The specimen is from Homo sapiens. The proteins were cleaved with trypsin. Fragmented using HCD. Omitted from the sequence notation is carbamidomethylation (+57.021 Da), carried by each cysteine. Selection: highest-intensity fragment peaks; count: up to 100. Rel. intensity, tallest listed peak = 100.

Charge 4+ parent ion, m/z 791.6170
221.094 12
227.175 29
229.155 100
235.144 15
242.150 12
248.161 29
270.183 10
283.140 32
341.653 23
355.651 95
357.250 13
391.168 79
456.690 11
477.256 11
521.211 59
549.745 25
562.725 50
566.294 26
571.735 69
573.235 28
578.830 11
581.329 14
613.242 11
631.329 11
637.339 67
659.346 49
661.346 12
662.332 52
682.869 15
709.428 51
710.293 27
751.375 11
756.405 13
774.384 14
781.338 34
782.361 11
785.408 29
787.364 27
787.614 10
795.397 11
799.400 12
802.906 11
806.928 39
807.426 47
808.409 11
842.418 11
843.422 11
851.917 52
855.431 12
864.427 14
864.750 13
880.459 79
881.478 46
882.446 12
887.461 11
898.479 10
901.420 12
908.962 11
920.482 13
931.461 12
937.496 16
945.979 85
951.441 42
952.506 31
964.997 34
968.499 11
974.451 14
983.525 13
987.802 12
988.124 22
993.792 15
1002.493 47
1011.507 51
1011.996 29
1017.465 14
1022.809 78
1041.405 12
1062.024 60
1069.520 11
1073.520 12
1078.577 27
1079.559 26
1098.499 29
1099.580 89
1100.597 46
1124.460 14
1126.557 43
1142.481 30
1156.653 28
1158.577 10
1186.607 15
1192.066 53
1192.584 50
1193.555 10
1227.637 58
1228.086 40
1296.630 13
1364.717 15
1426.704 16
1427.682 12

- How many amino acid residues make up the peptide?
  Length: 27 residues.

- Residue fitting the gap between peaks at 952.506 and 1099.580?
  With a residue mass of 147.068, phenylalanine (F) matches the gap of 147.074.

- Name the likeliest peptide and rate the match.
  PSQMEHAMETMMFTFHKFAGDKGYLTK
Posterior probability: 99%
Other possibilities: none found

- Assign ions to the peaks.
  int GY 221.094, y2 248.161, b6^2+ 355.651, b7^2+ 391.168, b8^2+ 456.690, b9^2+ 521.211, b10-H2O^2+ 562.725, b10^2+ 571.735, b5 573.235, y5 581.329, y12^2+ 682.869, y6 709.428, b6 710.293, y19^3+ 751.375, y13^2+ 756.405, b7 781.338, p-NH3^4+ 787.364, p-NH3^4+ iso1 787.614, y14^2+ 806.928, y7-NH3 807.426, y22^3+ 864.427, y15^2+ 880.459, y8 881.478, y16^2+ 945.979, y9 952.506, y25^3+ 993.792, y17-H2O^2+ 1002.493, y17^2+ 1011.507, y26^3+ 1022.809, b9 1041.405, y18^2+ 1062.024, y10 1099.580, b10-H2O 1124.460, y19^2+ 1126.557, b10 1142.481, y20^2+ 1192.066, y12 1364.717